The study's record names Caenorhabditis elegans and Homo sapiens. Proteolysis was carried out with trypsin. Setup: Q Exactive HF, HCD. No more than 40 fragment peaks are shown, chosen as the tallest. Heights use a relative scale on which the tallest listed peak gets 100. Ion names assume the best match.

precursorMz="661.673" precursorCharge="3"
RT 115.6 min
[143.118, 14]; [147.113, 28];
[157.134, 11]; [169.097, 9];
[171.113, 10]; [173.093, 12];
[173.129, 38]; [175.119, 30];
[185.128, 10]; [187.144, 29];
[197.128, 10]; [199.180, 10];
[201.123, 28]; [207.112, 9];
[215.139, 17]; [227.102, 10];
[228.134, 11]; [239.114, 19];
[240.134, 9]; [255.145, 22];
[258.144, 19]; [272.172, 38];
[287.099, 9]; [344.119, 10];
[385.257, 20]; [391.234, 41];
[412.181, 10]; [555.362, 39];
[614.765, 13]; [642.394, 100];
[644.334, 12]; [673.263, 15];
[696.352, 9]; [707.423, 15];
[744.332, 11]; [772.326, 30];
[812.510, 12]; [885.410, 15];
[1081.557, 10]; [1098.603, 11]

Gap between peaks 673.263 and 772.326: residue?
Here the gap is 99.063, a match for valine (V) with its residue mass of 99.068.

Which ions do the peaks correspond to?
175.12 = y1, 272.17 = y2, 385.26 = y3, 555.36 = y5, 642.39 = y6, 239.11 = b2, 673.26 = b6, 772.33 = b7, 885.41 = b8, 614.77 = b12 2+, 255.15 = y2-NH3, 1081.56 = y11-NH3, 744.33 = a7, 143.12 = IG-CO internal, 171.11 = IG internal, 173.13 = LS-CO internal, 201.12 = LS internal, 240.13 = GLS-H2O internal, 258.14 = GLS internal, 287.10 = GDN internal, 344.12 = GDNG internal

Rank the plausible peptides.
THTM(+15.99)EGVIGDNGLSGIIPR [0.99]